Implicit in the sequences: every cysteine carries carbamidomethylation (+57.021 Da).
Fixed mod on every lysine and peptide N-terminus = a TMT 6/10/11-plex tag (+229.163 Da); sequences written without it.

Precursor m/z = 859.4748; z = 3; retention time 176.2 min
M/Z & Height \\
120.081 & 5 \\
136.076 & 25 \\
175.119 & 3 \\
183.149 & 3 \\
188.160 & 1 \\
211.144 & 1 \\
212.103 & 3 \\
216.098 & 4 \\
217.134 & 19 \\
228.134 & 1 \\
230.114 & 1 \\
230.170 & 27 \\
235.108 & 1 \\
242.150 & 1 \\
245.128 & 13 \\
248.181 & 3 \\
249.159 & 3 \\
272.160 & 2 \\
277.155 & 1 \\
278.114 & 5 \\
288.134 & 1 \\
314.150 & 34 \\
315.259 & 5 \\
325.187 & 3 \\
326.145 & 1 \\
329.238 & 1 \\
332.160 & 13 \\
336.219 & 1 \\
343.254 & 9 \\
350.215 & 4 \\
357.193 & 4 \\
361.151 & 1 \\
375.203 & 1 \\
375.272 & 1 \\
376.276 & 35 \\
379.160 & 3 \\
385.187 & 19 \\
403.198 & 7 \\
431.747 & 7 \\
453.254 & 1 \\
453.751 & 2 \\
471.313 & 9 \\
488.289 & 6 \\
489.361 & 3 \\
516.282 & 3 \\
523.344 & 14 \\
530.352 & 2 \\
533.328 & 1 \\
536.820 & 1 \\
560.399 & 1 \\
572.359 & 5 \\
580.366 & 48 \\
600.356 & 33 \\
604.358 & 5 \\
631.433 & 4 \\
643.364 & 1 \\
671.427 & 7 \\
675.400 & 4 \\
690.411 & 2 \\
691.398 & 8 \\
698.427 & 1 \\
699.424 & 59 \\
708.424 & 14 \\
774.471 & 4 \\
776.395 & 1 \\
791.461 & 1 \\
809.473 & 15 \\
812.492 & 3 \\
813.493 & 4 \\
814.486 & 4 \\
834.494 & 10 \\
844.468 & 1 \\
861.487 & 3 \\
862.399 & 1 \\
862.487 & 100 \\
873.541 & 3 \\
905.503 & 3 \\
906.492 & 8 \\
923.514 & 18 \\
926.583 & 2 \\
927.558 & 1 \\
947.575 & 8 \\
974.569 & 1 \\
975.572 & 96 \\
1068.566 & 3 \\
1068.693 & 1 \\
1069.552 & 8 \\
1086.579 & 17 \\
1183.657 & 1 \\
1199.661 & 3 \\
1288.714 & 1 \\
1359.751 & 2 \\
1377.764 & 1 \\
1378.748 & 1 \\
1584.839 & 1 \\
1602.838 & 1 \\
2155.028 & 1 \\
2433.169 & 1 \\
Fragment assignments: 376.276 is y1, 523.344 is y2, 580.366 is y3, 708.424 is y4, 809.473 is y5, 923.514 is y6, 1086.579 is y7, 1199.661 is y8, 343.254 is b1, 471.313 is b2, 600.356 is b3, 699.424 is b4, 862.487 is b5, 975.572 is b6, 1377.764 is b10, 690.411 is y4-H2O, 691.398 is y4-NH3, 791.461 is y5-H2O, 905.503 is y6-H2O, 906.492 is y6-NH3, 453.254 is y6-H2O++, 453.751 is y6-NH3++, 1068.566 is y7-H2O, 1069.552 is y7-NH3, 1584.839 is y12-NH3, 1288.714 is b9-H2O, 1359.751 is b10-H2O, 315.259 is a1, 572.359 is a3, 671.427 is a4, 834.494 is a5, 947.575 is a6, 183.149 is int IP-CO, 211.144 is int IP, 212.103 is int TQ-H2O, 216.098 is int NT, 217.134 is int PF-CO, 230.114 is int TQ, 235.108 is int FS, 245.128 is int PF, 249.159 is int YI-CO, 272.160 is int SAI, 277.155 is int YI, 278.114 is int YN, 314.150 is int PFS-H2O, 332.160 is int PFS, 361.151 is int YNT-H2O, 379.160 is int YNT, 403.198 is int PFSA, 516.282 is int PFSAI, 120.081 is immonium F, 136.076 is immonium Y, 230.170 is whole tag
Peptide: IQEVYIPFSAIYNTQGFK (0.99)
Mods: only the fixed ones
Chemical formula: C117[13C]8H188N24[15N]2O32
Monoisotopic mass: 2575.4092 Da
Explained intensity: 86%
Cleavages seen: 14 of 17
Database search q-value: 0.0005
Species: Homo sapiens
Measured neutral mass: 2575.403 Da
Order not fixed by the main ion series: P7-A10

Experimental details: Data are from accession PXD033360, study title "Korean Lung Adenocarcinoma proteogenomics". Sample: Homo sapiens. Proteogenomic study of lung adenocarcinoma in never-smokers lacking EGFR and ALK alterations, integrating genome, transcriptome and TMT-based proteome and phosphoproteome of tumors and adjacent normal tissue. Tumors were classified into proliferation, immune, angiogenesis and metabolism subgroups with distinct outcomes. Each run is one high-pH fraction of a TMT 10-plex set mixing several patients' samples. Sample details: material: lung tissue; clinical group: never-smoker lung adenocarcinoma without EGFR or ALK alteration; extract: tryptic peptides, high-pH reversed-phase fraction, global proteome; fraction: 23. Protein cleavage by trypsin. How were the spectra acquired? On Q Exactive, using HCD.